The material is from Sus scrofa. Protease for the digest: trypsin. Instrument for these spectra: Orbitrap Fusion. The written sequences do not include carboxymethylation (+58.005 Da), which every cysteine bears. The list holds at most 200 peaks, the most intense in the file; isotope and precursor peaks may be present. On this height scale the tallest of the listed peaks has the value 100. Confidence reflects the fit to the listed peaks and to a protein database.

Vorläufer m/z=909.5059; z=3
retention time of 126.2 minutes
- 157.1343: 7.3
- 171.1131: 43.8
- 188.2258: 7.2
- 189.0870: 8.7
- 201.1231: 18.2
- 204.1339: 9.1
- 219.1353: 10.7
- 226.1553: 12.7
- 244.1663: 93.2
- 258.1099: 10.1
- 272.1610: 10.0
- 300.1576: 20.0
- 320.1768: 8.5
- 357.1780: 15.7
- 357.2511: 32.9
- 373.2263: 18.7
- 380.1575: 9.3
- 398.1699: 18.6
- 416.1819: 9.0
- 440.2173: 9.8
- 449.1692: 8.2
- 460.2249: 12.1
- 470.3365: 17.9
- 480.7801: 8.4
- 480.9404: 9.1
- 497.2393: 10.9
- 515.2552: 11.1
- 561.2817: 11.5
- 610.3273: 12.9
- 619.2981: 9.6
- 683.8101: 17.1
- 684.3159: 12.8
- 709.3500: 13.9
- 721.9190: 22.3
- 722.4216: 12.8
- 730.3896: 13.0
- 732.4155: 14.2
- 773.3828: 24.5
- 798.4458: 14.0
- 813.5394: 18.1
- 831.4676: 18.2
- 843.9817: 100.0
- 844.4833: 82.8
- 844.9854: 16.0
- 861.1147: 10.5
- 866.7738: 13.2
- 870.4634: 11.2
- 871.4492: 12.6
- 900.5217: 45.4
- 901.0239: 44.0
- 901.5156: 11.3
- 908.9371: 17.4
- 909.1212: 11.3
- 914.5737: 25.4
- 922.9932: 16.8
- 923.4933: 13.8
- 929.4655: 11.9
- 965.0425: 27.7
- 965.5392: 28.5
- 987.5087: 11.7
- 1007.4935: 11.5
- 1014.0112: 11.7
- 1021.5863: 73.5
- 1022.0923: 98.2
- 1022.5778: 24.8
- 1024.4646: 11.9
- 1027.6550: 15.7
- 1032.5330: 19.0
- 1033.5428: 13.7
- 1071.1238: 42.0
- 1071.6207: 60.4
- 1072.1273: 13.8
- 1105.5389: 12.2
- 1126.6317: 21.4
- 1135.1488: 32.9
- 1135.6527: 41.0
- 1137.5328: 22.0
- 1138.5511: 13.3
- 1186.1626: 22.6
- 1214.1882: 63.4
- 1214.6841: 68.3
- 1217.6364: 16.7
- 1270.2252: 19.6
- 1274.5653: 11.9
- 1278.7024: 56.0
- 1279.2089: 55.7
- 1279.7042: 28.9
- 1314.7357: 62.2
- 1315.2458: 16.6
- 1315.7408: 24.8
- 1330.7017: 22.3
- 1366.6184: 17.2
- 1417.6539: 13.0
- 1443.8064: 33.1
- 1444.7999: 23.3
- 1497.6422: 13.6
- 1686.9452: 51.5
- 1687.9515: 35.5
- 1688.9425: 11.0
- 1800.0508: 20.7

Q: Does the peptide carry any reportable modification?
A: The answer is no.

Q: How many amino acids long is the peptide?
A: 25 residues.

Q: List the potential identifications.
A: VAEGTQVLELPFKGDDITMVLILPK
Match confidence: confident, 99%

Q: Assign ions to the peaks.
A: [(244.17, "y2"), (357.25, "y3"), (470.34, "y4"), (813.54, "y7"), (914.57, "y8"), (1027.66, "y9"), (1314.74, "y12"), (721.92, "y13 2+"), (1686.95, "y15"), (843.98, "y15 2+"), (1800.05, "y16"), (900.52, "y16 2+"), (965.04, "y17 2+"), (1021.59, "y18 2+"), (1071.12, "y19 2+"), (1135.15, "y20 2+"), (1214.19, "y22 2+"), (1278.70, "y23 2+"), (171.11, "b2"), (300.16, "b3"), (357.18, "b4"), (798.45, "b8"), (226.16, "y2-H2O"), (1126.63, "y20-NH3 2+"), (440.22, "b5-H2O"), (1014.01, "b19-H2O 2+"), (272.16, "a3"), (258.11, "internal AEG"), (373.23, "internal PFK"), (416.18, "internal EGTQ"), (722.42, "y13 2+ iso1"), (844.48, "y15 2+ iso1"), (844.99, "y15 2+ iso2"), (901.02, "y16 2+ iso1"), (965.54, "y17 2+ iso1"), (1022.09, "y18 2+ iso1"), (1071.62, "y19 2+ iso1"), (1072.13, "y19 2+ iso2"), (1135.65, "y20 2+ iso1"), (1214.68, "y22 2+ iso1"), (1279.21, "y23 2+ iso1"), (1279.70, "y23 2+ iso2"), (1315.74, "y12 iso1"), (1687.95, "y15 iso1"), (1688.94, "y15 iso2")]